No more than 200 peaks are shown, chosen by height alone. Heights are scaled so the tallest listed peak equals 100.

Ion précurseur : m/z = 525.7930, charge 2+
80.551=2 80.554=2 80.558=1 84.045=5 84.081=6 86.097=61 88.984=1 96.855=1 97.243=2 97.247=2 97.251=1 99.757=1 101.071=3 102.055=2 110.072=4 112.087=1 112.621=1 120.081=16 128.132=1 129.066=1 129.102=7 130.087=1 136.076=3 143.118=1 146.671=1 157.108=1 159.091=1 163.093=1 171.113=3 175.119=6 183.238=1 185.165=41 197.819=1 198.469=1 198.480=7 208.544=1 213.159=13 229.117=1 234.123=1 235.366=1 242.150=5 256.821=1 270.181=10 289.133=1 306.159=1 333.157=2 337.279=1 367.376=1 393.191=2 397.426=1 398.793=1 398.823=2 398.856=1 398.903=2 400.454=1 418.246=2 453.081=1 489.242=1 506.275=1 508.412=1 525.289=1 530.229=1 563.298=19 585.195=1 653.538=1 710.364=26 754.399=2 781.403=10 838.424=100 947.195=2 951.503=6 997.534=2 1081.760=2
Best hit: VLGAFGLSMR (99%)
Mods: none | Chemical formula: C47H79N13O12S | Error: +2.2 ppm | Backbone bonds with an ion: 9 of 9 | Source protein: Transformer-2-related (G4VMJ2) | Order not fixed by the main ion series: none
Labelled peaks: L/I immonium 86.097, int GA-CO 101.071, R-NH3 immonium 112.087, F immonium 120.081, int GA 129.066, int LG-CO 143.118, y1-H2O 157.108, int LG 171.113, y1 175.119, a2 185.165, b2 213.159, int LGA 242.150, b3 270.181, y2-NH3 289.133, y2 306.159, int GAFG 333.157, y3 393.191, y4 506.275, y5 563.298, y6 710.364, y7 781.403, y8 838.424, y9 951.503

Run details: The sample was taken from Schistosoma mansoni. The sample: material: esophageal fragment; time: adult, 45 days after mouse infection. Protein cleavage by trypsin.